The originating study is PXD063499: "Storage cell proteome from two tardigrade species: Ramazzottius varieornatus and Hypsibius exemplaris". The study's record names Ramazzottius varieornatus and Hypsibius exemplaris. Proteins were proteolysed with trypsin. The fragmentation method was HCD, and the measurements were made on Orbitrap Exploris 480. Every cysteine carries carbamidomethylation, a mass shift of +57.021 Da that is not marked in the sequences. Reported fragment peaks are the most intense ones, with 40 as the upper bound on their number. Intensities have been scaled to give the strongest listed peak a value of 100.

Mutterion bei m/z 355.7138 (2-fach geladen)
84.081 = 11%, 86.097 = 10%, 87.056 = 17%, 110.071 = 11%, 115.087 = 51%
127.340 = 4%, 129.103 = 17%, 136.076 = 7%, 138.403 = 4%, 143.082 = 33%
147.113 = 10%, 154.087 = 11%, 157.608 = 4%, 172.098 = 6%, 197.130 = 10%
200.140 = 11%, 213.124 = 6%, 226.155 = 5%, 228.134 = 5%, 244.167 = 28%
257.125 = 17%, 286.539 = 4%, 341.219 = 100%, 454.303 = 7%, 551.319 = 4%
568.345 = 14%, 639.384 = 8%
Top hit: AANIPPK
Reliability: almost certain, 99%
Modifications: none
Theoretical neutral mass: 709.4123 Da
Precursor mass error: +1.1 ppm
Backbone bonds with an ion: 6 of 6
Taxon: Ramazzottius varieornatus
Neutral mass: 709.413 Da
Peak identities:
84.081 = 11% K-NH3 immonium, 86.097 = 10% L/I immonium, 87.056 = 17% N immonium, 110.071 = 11% ?, 115.087 = 51% a2
127.340 = 4% ?, 129.103 = 17% y1-H2O, 136.076 = 7% ?, 138.403 = 4% ?, 143.082 = 33% b2
147.113 = 10% y1, 154.087 = 11% ?, 157.608 = 4% ?, 172.098 = 6% ?, 197.130 = 10% ?
200.140 = 11% internal NI-CO, 213.124 = 6% ?, 226.155 = 5% y2-H2O, 228.134 = 5% internal NI, 244.167 = 28% y2
257.125 = 17% b3, 286.539 = 4% ?, 341.219 = 100% y3, 454.303 = 7% y4, 551.319 = 4% y5-NH3
568.345 = 14% y5, 639.384 = 8% y6